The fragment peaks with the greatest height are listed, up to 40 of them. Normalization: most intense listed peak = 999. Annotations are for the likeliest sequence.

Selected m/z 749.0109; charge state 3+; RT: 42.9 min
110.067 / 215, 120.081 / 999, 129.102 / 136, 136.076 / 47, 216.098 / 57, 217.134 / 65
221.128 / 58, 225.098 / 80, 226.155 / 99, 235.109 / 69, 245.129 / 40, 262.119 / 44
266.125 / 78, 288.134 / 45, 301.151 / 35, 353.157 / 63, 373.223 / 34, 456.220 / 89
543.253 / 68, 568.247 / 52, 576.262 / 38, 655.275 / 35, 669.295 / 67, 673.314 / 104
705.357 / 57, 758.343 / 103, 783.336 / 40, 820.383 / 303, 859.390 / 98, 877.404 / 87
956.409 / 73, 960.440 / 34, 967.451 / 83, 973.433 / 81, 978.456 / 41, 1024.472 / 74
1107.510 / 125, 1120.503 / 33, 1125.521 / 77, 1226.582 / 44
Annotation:
imm. F: 120.081
b8: 820.383
b11-18: 1107.510
y7: 758.343
internal PK: 226.155
y8: 859.390
y4: 456.220
b9: 967.451
y9: 973.433
internal SH: 225.098
internal HQ: 266.125
b11: 1125.521
b10: 1024.472
y9-17: 956.409
y5: 543.253
a2: 217.134
internal QSH: 353.157
b7: 705.357
internal NT: 216.098
internal FN: 262.119
b2: 245.129
y3-18: 301.151
b3: 373.223
y10: 1120.503
Possible identities:
#1 FPKSSSADFGTFNTSQSHQTA (confidence 99%)
Modified residues: none
Monoisotopic mass: 2244.0083 Da
Error: +1.1 ppm
Matched intensity: 72%
Bond coverage: 12 of 20
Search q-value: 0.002
Precursor neutral mass: 2244.011 Da
Order not fixed by the main ion series: F1-P2, S4-A7, S15-Q16, H18-A21

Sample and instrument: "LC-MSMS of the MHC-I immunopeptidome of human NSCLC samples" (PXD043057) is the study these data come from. The analysed material came from Homo sapiens. The sample: material: lung tumor tissue; clinical group: non-small cell lung carcinoma; extract: MHC class I immunoprecipitation (W6/32), eluted peptides. Undigested sample; no protease applied. Source instrument: orbitrap.